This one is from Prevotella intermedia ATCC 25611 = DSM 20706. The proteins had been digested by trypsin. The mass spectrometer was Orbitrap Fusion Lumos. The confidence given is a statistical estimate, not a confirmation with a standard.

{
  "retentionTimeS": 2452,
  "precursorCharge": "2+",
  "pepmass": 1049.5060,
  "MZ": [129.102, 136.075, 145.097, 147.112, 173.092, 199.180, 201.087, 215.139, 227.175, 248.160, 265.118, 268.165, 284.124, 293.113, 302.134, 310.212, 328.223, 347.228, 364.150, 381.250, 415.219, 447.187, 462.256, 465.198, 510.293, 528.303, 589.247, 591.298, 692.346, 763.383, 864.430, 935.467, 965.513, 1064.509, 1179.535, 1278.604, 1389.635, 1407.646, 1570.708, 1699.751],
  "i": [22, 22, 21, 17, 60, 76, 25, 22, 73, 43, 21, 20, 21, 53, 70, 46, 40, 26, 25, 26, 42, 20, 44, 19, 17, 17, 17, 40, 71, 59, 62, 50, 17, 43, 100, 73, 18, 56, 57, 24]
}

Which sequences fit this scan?
ILTAEYEVDEATATEDVTK - confident

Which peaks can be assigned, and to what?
{"1179.535": "y11", "199.180": "a2", "227.175": "b2", "1278.604": "y12", "692.346": "y6", "302.134": "int. TAE", "864.430": "y8", "173.092": "int. TA", "763.383": "y7", "1570.708": "y14", "1407.646": "y13", "293.113": "int. EY", "935.467": "y9", "310.212": "b3-H2O", "462.256": "y4", "248.160": "y2", "1064.509": "y10", "415.219": "int. LTAE", "591.298": "y5", "328.223": "b3", "381.250": "b4-H2O", "347.228": "y3", "364.150": "int. AEY", "201.087": "int. AE", "1699.751": "y15", "136.075": "imm Y", "129.102": "y1-H2O", "215.139": "int. LT", "145.097": "int. TA-CO", "284.124": "int. TAE-H2O", "265.118": "int. EY-CO", "465.198": "int. TAEY", "1389.635": "y13-H2O", "147.112": "y1", "510.293": "b5-H2O", "528.303": "b5"}